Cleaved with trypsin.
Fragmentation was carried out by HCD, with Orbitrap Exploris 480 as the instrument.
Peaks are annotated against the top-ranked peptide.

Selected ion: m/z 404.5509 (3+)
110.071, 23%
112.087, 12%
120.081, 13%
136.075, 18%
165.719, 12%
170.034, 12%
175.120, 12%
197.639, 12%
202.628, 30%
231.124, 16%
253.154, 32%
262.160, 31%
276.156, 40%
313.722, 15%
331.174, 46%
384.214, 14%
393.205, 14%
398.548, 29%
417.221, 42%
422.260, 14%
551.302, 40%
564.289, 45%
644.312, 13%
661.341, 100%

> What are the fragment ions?
175.12 [y(1) +R]; 417.22 [y(3) +QN]; 564.29 [y(4) +F]; 661.34 [y(5) +P]; 331.17 [y(5)(2+)]; 422.26 [b(3) +RKH]; 551.30 [b(4) +E]; 276.16 [b(4)(2+)]; 644.31 [y(5)-NH3]; 202.63 [b(3)-H2O(2+)]; 398.55 [precursor-H2O(3+)]; 110.07 [imm(H)]; 112.09 [imm(R-NH3)]; 120.08 [imm(F)]

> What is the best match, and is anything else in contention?
RKHEPFQNR (secure)

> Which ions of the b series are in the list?
b3 and b4.

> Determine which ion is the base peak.
The ion at m/z 661.341 is y(5), corresponding to the last 5 residues (PFQNR), charge 1+.

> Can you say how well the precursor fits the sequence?
Referenced to the computed m/z of 404.5513, the error is -0.9 ppm.

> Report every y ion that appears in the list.
y1, y3, y4 and y5.